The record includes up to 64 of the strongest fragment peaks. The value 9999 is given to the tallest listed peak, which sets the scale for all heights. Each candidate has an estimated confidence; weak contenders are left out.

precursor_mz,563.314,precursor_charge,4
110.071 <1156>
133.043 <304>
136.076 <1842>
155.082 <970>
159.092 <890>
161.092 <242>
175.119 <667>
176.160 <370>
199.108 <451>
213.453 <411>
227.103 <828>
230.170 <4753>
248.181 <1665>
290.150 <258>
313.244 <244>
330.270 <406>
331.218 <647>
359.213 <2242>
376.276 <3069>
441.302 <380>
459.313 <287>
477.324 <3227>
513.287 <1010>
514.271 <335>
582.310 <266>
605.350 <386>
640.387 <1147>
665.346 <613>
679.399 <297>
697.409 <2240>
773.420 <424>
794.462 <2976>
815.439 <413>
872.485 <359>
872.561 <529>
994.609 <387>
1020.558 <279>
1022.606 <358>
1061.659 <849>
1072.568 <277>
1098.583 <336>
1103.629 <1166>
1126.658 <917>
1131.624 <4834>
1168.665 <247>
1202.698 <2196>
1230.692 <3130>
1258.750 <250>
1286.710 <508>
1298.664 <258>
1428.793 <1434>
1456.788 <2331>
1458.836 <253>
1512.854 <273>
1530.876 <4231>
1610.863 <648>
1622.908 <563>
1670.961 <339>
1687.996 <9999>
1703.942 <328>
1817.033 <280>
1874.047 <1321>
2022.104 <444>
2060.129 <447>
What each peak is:
imm C(cam): 133.043
imm Y: 136.076
int(PG): 155.082
int(PE-CO): 199.108
int(PE): 227.103
whole tag: 230.170
a1: 331.218
b1: 359.213
y1: 376.276
y2-H2O: 459.313
y2: 477.324
b3: 513.287
y3: 640.387
y4-H2O: 679.399
y4: 697.409
int(PGC[Carbamidomethyl]TK[TMT6plex]): 773.420
y5: 794.462
int(PGC[Carbamidomethyl]TK[TMT6plex]V): 872.485
y7: 1020.558
a6: 1103.629
b6: 1131.624
a7: 1202.698
b7: 1230.692
a9: 1428.793
b9: 1456.788
b11: 1610.863
Match: [TMT6plex]-EPGC[Carbamidomethyl]TK[TMT6plex]VPEPGYTK[TMT6plex] 99%
Matched intensity: 57%; Backbone bonds with an ion: 9 of 13; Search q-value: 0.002

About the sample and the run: Taxon: Homo sapiens. Recorded for this sample: material: esophageal biopsy; multiplexed: Barrett's esophagus, paired adjacent normal and non-Barrett's control biopsies. Enzyme: trypsin. Instrument for these spectra: Q Exactive HF-X. Peaks come from MaxQuant's processed lists, in which most multiply charged fragments are given as 1+.